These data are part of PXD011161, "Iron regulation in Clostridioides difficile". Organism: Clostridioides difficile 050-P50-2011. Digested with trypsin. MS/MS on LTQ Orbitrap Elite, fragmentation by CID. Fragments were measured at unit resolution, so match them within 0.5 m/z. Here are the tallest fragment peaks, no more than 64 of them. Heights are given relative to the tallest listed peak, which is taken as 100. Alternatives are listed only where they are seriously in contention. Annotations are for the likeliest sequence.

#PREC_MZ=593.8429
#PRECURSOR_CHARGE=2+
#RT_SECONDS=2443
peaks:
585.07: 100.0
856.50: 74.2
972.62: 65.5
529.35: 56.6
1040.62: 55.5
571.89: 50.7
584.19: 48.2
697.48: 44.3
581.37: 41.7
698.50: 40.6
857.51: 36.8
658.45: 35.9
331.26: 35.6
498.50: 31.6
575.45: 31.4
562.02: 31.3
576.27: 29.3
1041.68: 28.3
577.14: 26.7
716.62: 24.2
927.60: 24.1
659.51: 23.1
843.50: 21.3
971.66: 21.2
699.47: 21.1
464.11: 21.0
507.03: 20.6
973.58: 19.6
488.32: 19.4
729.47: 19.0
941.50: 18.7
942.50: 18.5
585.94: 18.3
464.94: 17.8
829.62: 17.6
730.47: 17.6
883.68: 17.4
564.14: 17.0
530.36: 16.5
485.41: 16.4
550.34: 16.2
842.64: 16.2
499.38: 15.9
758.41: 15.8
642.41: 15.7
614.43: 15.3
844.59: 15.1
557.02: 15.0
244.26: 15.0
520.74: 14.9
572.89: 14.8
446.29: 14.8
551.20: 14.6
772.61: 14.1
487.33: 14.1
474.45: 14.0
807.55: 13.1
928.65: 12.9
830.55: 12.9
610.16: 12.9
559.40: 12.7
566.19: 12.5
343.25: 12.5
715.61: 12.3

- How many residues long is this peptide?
  Number of residues: 10.

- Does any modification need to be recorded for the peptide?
  Nope.

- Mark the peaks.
  y3 at 331.26, y4 at 446.29, y6 at 658.45, b4 at 529.35, b5 at 642.41, b7 at 856.50, b8 at 927.60, b9 at 1040.62, a5 at 614.43, precursor-18^2+ at 585.07, b4 iso1 at 530.36, b7 iso1 at 857.51, b8 iso1 at 928.65, b9 iso1 at 1041.68

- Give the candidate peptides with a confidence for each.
  RKEDLVDALK
Conf.: confident
Competing matches: none close

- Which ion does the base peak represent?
  m/z 585.07 represents precursor-18^2+, namely the whole peptide after loss of water.

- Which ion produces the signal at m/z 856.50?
  The ion b7 gives the peak at m/z 856.50; it corresponds to the first 7 residues (RKEDLVD), charge 1+.

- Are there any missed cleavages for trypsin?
  Yes; the enzyme missed 2, after R1 and K2.